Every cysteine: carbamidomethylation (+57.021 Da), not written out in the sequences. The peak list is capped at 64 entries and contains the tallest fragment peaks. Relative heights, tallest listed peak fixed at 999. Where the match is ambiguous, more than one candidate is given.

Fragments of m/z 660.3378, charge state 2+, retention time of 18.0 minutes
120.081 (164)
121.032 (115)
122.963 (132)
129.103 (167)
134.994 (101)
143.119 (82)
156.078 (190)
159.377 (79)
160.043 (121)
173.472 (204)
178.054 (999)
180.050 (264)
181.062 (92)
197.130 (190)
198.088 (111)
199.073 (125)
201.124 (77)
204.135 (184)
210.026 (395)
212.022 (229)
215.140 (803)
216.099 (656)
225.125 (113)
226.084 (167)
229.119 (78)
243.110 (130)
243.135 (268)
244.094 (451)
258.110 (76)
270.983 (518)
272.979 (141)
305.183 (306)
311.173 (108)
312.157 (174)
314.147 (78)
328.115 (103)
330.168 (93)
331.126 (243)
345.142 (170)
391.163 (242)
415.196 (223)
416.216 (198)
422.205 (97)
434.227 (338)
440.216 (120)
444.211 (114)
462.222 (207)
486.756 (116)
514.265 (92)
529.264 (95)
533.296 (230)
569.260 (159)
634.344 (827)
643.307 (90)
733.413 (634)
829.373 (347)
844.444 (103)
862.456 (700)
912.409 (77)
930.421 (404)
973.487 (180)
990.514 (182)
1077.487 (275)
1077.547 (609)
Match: ELSQEVTVETGK - firm
Chemical formula: C55H94N14O23; Theoretical neutral mass: 1318.6616 Da; Error: -0.4 ppm; Share of listed intensity explained: 51%; Bonds covered: 9 of 11; Observed mass: 1318.661 Da; Order taken from the database: E1-L2, G11-K12
Peaks accounted for:
129.103  y1-H2O+
198.088  SQ-H2O internal
201.124  LS internal
204.135  y2+
215.140  a2+
216.099  SQ internal
225.125  b2-H2O+
229.119  EV internal
243.135  b2+
258.110  QE internal
305.183  y3+
312.157  b3-H2O+
330.168  b3+
345.142  SQE internal
416.216  y4-H2O+
434.227  y4+
440.216  b4-H2O+
444.211  SQEV internal
486.756  y9-H2O++
533.296  y5+
569.260  b5-H2O+
634.344  y6+
733.413  y7+
844.444  y8-H2O+
862.456  y8+
973.487  y9-NH3+
990.514  y9+
1077.547  y10+

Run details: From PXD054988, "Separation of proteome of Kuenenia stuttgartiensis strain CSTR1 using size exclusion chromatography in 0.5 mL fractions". organism=Candidatus Kuenenia stuttgartensis. Cell extract of the anammox bacterium Kuenenia stuttgartiensis strain CSTR1 was separated by size exclusion chromatography into 0.5 mL fractions. Each fraction and the crude extract were analysed by shotgun proteomics to map protein elution profiles. Recorded for this sample: run type: fraction series; strain: CSTR1; material: cell extract; extract: size exclusion fraction F17 (0.5 mL); fraction: F17. Peptides were produced with trypsin as the protease. Fragmentation by HCD; spectra measured on Orbitrap Fusion.